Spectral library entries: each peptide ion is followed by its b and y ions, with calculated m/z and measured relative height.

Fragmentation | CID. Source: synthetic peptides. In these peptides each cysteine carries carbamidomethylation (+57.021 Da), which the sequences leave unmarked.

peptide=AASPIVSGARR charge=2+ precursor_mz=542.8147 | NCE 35
175.119/220 (y1)
230.114/70 (b3)
273.659/20 (y5++)
323.193/50 (y6++)
327.166/30 (b4)
331.220/30 (y2)
379.735/130 (y7++)
402.257/30 (y3)
428.262/999 (y8++)
440.250/90 (b5)
455.759/70 (b10++)
459.279/90 (y4)
471.778/430 (y9++)
507.296/80 (y10++)
546.311/20 (y5)
626.351/30 (b7)
645.379/110 (y6)
683.372/30 (b8)
754.409/20 (b9)
758.463/90 (y7)
855.516/150 (y8)
910.510/190 (b10)

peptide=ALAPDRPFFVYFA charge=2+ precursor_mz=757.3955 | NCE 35
237.123/50 (y2)
400.187/100 (y3)
499.255/30 (y4)
557.806/40 (b10++)
624.346/30 (b6)
629.816/210 (y10++)
639.338/410 (b11++)
646.324/40 (y5)
665.335/100 (y11++)
712.872/999 (b12++)
721.399/20 (b7)
868.468/30 (b8)
890.445/20 (y7)
1015.536/80 (b9)
1114.604/310 (b10)
1258.625/50 (y10)
1277.668/240 (b11)

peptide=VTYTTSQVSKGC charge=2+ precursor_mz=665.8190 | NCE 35
236.070/230 (y2)
364.165/384 (y3)
451.197/692 (y4)
484.229/154 (y9++)
548.288/999 (b10++)
550.265/384 (y5)
566.282/615 (b5)
616.285/230 (y11++)
765.356/461 (y7)
781.373/154 (b7)
866.404/230 (y8)
880.441/384 (b8)
967.451/384 (y9)
1095.568/615 (b10)
1130.515/154 (y10)
1152.589/307 (b11)

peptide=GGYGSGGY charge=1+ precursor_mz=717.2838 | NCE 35
239.103/111 (y2)
296.124/111 (y3)
335.135/83 (b4)
383.156/278 (y4)
422.167/888 (b5)
440.178/860 (y5)
479.188/305 (b6)
536.210/555 (b7)
603.241/999 (y6)
660.262/55 (y7)

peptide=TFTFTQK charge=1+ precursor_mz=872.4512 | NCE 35
249.123/70 (b2)
275.171/110 (y2)
350.171/170 (b3)
376.219/589 (y3)
497.239/90 (b4)
523.287/460 (y4)
598.287/200 (b5)
624.335/999 (y5)
726.346/300 (b6)
771.404/100 (y6)

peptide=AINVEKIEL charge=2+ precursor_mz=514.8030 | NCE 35
185.128/230 (b2)
261.145/160 (y2)
299.171/290 (b3)
374.229/30 (y3)
384.734/20 (b7++)
398.240/370 (b4)
422.742/480 (y7++)
449.256/609 (b8++)
479.284/50 (y8++)
502.324/140 (y4)
527.282/110 (b5)
631.366/719 (y5)
655.377/40 (b6)
730.435/330 (y6)
768.461/759 (b7)
844.477/999 (y7)
897.504/939 (b8)

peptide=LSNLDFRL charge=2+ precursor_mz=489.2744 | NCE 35
201.123/270 (b2)
288.203/80 (y2)
315.166/160 (b3)
389.216/310 (y6++)
423.727/390 (b7++)
428.250/230 (b4)
432.732/50 (y7++)
435.271/200 (y3)
543.277/130 (b5)
550.298/549 (y4)
663.382/320 (y5)
690.346/30 (b6)
777.425/999 (y6)
846.447/190 (b7)
864.457/10 (y7)

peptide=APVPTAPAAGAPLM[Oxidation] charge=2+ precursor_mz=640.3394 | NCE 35
268.166/40 (b3)
279.137/20 (y2)
376.190/679 (y3)
447.227/60 (y4)
466.266/50 (b5)
504.249/140 (y5)
537.303/280 (b6)
575.286/100 (y6)
634.356/30 (b7)
646.323/10 (y7)
705.393/90 (b8)
743.376/380 (y8)
776.430/170 (b9)
814.413/70 (y9)
833.452/70 (b10)
904.489/999 (b11)
1001.541/10 (b12)
1012.513/180 (y11)
1114.625/110 (b13)

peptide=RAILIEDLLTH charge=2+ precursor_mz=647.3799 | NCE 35
228.146/20 (b2)
257.124/240 (y2)
341.230/20 (b3)
370.208/60 (y3)
406.237/30 (b7++)
454.314/70 (b4)
462.779/130 (b8++)
477.269/10 (y8++)
483.293/330 (y4)
519.321/60 (b9++)
567.398/220 (b5)
569.329/70 (y10++)
569.845/250 (b10++)
598.320/140 (y5)
696.440/170 (b6)
727.362/100 (y6)
811.467/839 (b7)
840.446/60 (y7)
924.551/350 (b8)
953.530/40 (y8)
1037.635/979 (b9)
1066.614/30 (y9)
1137.651/60 (y10)
1138.683/999 (b10)

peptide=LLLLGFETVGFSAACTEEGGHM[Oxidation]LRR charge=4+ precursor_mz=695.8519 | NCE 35
227.175/60 (b2)
340.259/80 (b3)
453.344/50 (b4)
454.540/30 (y11+++)
478.219/10 (y12+++)
501.898/10 (y13+++)
510.365/20 (b5)
530.909/50 (y14+++)
550.767/10 (y9++)
579.931/50 (y15+++)
591.340/10 (y4)
598.939/80 (y16+++)
601.291/40 (y10++)
631.961/70 (y17+++)
657.433/60 (b6)
665.644/50 (y18+++)
681.306/100 (y11++)
708.658/10 (y19+++)
716.825/200 (y12++)
752.343/220 (y13++)
757.681/70 (y20+++)
776.688/280 (y21+++)
786.476/30 (b7)
795.859/270 (y14++)
814.383/380 (y22+++)
852.077/999 (y23+++)
869.393/200 (y15++)
887.524/50 (b8)
889.772/60 (y24+++)
897.904/679 (y16++)
947.438/70 (y17++)
986.592/20 (b9)
997.962/70 (y18++)
1043.614/30 (b10)
1062.484/10 (y19++)
1164.528/30 (y21++)

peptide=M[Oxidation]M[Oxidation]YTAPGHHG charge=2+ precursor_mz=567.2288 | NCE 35
213.098/60 (y2)
295.078/290 (b2)
350.157/50 (y3)
407.179/100 (y4)
458.141/190 (b3)
461.183/60 (b8++)
493.711/150 (y9++)
504.231/999 (y5)
529.713/230 (b9++)
559.189/989 (b4)
575.268/150 (y6)
630.226/330 (b5)
676.316/470 (y7)
727.279/30 (b6)
784.300/20 (b7)
839.379/370 (y8)
921.359/100 (b8)

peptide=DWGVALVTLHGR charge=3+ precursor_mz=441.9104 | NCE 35
302.114/140 (b2)
341.703/20 (y6++)
359.135/20 (b3)
398.245/30 (y7++)
433.764/130 (y8++)
458.203/20 (b4)
483.298/30 (y9++)
511.809/999 (y10++)
583.331/10 (y5)
604.849/20 (y11++)

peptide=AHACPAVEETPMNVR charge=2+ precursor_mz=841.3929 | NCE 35
280.140/90 (b3)
440.171/200 (b4)
537.224/10 (b5)
582.261/10 (b11++)
608.261/50 (b6)
616.324/270 (y5)
621.811/100 (y11++)
701.826/80 (y12++)
707.329/190 (b7)
717.371/170 (y6)
737.345/30 (y13++)
754.337/20 (b14++)
805.874/150 (y14++)
846.414/60 (y7)
965.415/120 (b9)
975.456/380 (y8)
1066.462/150 (b10)
1074.525/110 (y9)
1145.562/60 (y10)
1242.615/999 (y11)
1402.645/290 (y12)
1408.598/20 (b13)
1473.682/420 (y13)
1507.667/30 (b14)